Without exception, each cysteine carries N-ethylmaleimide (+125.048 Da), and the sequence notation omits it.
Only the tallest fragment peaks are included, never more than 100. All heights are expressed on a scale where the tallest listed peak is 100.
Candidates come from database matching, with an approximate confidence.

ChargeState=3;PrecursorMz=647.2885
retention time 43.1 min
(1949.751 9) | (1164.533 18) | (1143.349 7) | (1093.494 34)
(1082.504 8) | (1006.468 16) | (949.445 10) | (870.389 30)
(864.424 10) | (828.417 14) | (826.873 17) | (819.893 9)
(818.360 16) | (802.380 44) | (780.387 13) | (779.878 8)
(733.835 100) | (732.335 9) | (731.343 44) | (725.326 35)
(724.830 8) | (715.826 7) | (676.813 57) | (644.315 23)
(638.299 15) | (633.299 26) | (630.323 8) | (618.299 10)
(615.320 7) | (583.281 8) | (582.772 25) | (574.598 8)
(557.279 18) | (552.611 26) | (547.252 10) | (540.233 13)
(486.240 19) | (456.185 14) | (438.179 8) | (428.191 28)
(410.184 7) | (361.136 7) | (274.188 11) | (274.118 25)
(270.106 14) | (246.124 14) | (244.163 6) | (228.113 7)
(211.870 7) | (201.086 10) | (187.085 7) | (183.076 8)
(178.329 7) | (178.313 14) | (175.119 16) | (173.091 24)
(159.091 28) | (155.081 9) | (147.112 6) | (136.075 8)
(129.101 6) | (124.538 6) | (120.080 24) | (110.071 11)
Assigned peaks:
175.119,y(1) +R
486.240,y(4) +SSH
557.279,y(5) +A
644.315,y(6) +S
731.343,y(7) +S
802.380,y(8) +A
949.445,y(9) +F
1006.468,y(10) +G
1093.494,y(11) +S
547.252,y(11)²⁺
1164.533,y(12) +A
582.772,y(12)²⁺
633.299,y(13)²⁺ +T
676.813,y(14)²⁺ +S
733.835,y(15)²⁺ +N
826.873,y(16)²⁺ +W
870.389,y(17)²⁺ +S
201.086,b(2) +EA
724.830,y(15)-H2O²⁺
725.326,y(15)-NH3²⁺
818.360,y(16)-NH3²⁺
183.076,b(2)-H2O
270.106,b(3)-H2O
456.185,b(4)-H2O
173.091,a(2)
246.124,int(SW-CO)
274.118,int(SW)
110.071,imm. H
120.080,imm. F
159.091,imm. W
Peptide: EASWNSTASGFASSASSHR (confidence 99%)
Formula: C80H118N26O31; Monoisotopic mass: 1938.8456 Da; Explained intensity: 69%; Precursor neutral mass: 1938.844 Da; Order not fixed by the main ion series: E1-A2, S16-H18

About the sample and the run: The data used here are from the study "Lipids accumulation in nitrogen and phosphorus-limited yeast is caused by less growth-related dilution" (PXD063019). Species listed for the study: Yarrowia lipolytica and Rhodotorula toruloides. Recorded for this sample: strain: IFO0880; material: cells; method: label-free data-dependent acquisition, Orbitrap Fusion Lumos. The peptides result from digestion with trypsin. Which fragmentation method? HCD.